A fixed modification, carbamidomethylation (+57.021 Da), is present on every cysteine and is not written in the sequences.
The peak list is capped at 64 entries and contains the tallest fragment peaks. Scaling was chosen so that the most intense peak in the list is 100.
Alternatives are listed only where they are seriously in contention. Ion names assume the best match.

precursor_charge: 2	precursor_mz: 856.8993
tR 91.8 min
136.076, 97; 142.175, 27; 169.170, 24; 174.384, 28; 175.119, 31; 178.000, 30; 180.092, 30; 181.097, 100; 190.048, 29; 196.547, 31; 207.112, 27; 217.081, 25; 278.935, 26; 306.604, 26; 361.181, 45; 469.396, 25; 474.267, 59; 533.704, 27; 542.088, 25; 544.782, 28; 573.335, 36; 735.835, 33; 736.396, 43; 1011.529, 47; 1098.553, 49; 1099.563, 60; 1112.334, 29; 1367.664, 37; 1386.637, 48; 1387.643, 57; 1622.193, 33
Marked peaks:
| m/z | ion |
|---|---|
| 136.076 | imm. Y |
| 175.119 | y1 |
| 217.081 | a2 |
| 361.181 | y3 |
| 474.267 | y4 |
| 573.335 | y5 |
| 736.396 | y6 |
| 1011.529 | y8 |
| 1098.553 | y9 |
| 1099.563 | y9 isotope |
Candidate peptides:
1. DEQNQSFQYVLGER, 99%
Modifications: none
Mass error: +2.3 ppm
Cleavages seen: 7 of 13
Observed mass: 1711.784 Da

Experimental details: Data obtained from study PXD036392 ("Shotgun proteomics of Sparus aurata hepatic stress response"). Sample source (organism): Sparus aurata. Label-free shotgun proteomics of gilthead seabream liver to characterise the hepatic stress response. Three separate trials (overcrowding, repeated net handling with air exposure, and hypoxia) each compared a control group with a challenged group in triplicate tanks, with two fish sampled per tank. Sample details: material: liver; trial: net handling; time: 45 days. Proteins were proteolysed with trypsin. Source instrument: Q Exactive.